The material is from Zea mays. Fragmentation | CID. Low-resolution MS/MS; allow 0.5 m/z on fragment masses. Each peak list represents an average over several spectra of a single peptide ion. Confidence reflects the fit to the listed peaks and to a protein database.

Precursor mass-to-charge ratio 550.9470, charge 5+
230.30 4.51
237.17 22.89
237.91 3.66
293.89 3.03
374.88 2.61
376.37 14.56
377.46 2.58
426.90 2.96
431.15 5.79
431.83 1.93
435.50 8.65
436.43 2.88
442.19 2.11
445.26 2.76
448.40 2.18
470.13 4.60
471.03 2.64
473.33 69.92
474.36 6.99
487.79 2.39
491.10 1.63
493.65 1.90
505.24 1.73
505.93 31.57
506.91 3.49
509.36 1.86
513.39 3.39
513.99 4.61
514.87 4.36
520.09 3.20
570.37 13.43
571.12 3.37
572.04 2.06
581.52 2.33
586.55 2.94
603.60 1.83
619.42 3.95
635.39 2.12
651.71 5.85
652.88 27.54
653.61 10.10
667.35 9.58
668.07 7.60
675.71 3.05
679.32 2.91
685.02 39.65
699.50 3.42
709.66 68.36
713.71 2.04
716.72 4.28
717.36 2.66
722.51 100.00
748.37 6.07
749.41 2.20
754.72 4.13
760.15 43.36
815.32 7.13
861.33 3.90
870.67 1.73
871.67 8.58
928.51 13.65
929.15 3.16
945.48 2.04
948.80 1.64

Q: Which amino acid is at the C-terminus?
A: The residue is lysine (K).

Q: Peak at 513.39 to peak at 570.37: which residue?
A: The difference is 56.98, which corresponds to glycine (G), residue mass 57.02.

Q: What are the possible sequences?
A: (+229.16)-LLGGVTIAHGGVLPNINPVLLPK(+229.16)
Reliability: 0.99
Competing matches: none in contention

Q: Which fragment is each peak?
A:
- y2++, 237.17
- y1, 376.37
- y1 isotope, 377.46
- y2, 473.33
- y2 isotope, 474.36
- b3, 513.39
- b4, 570.37
- y3, 586.55
- b12++, 652.88
- y10++, 667.35
- y4, 699.50
- b13++, 709.66
- b16++, 871.67
- b17++, 928.51